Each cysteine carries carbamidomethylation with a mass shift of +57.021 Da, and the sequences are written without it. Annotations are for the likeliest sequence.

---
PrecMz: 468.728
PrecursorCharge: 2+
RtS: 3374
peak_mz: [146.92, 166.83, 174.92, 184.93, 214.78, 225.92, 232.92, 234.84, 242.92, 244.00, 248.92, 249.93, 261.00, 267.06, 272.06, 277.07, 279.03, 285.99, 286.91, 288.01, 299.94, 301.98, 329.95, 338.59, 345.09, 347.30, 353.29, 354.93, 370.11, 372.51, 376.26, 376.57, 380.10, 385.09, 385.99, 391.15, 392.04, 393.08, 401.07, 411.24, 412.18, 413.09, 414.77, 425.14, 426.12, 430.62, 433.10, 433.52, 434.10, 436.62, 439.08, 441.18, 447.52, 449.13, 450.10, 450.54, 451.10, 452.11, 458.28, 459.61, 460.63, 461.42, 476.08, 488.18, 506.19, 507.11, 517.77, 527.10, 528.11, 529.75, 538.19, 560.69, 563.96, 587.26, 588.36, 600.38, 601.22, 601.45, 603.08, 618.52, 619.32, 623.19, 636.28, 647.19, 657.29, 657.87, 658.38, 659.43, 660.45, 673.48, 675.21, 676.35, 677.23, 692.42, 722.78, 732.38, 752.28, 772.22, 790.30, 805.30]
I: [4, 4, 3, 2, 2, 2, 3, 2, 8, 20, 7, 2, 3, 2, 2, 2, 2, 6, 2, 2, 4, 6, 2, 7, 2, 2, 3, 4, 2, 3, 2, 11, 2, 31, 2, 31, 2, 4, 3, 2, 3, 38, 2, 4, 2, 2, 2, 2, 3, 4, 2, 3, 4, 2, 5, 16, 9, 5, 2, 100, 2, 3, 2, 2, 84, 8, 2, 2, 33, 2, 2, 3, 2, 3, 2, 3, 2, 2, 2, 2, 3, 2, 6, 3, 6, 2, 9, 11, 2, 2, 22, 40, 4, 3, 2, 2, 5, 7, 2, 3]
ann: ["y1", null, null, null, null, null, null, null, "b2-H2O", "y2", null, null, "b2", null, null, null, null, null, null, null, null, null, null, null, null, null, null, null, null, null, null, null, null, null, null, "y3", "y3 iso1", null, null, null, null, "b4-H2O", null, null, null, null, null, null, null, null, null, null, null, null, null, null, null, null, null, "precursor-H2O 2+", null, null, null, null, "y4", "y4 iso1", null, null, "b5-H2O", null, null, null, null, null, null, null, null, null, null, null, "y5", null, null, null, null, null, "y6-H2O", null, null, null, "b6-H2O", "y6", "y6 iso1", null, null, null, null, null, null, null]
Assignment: EMGLDFPK
Estimated confidence: firm
Other possibilities: nothing close
Calculated mass: 935.4423 Da
Bonds covered: 6 of 7
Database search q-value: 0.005

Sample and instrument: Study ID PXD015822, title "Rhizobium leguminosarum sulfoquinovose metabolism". Sample: Rhizobium cf. leguminosarum. The sample: material: whole cell lysate; treatment: sulfoquinovose. The proteins were cleaved with trypsin. Acquired on LTQ Orbitrap Elite with CID. Fragments were measured at unit resolution, so match them within 0.5 m/z.